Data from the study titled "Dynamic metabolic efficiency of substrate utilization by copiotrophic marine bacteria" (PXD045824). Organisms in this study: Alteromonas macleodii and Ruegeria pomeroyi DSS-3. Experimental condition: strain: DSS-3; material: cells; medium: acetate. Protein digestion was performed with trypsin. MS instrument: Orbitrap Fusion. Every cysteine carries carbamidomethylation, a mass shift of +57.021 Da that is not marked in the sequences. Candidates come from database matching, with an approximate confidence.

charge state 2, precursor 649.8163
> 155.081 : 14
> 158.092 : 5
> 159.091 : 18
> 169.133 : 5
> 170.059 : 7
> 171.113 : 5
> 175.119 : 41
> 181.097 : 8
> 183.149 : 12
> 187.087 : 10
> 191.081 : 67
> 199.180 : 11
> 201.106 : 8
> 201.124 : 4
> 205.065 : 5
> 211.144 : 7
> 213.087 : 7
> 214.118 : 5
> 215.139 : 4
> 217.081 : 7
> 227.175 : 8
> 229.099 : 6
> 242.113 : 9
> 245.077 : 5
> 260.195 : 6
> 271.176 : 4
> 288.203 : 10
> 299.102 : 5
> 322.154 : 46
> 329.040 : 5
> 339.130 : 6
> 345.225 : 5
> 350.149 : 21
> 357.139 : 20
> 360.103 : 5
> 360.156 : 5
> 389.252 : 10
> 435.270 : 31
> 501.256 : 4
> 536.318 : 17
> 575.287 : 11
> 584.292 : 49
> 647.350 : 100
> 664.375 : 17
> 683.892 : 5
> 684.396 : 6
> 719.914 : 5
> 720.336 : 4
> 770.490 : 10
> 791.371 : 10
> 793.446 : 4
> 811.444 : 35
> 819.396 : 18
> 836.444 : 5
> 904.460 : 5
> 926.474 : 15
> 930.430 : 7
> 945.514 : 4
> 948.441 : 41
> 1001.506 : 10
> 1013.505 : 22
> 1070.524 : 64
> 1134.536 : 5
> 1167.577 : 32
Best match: MPGSDFQFTIR
How sure: 0.90
Other candidates: none close
Formula: C58H87N15O17S
Calculated monoisotopic mass: 1297.6125 Da
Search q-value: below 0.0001
Protein: Uncharacterized protein (SPO1097, Q5LUF7)
Residues: 11-21
Residues whose order the peaks leave open: none
Annotation: int PG = 155.081, y1-NH3 = 158.092, y1 = 175.119, a2 = 201.106, int TI = 215.139, b2 = 229.099, int PGS = 242.113, y2-NH3 = 271.176, y2 = 288.203, int PGSD = 357.139, y3 = 389.252, y4 = 536.318, y10-H2O++ = 575.287, y10++ = 584.292, y5-NH3 = 647.350, y5 = 664.375, y6 = 811.444, y7 = 926.474, y8 = 1013.505, y9 = 1070.524, y10 = 1167.577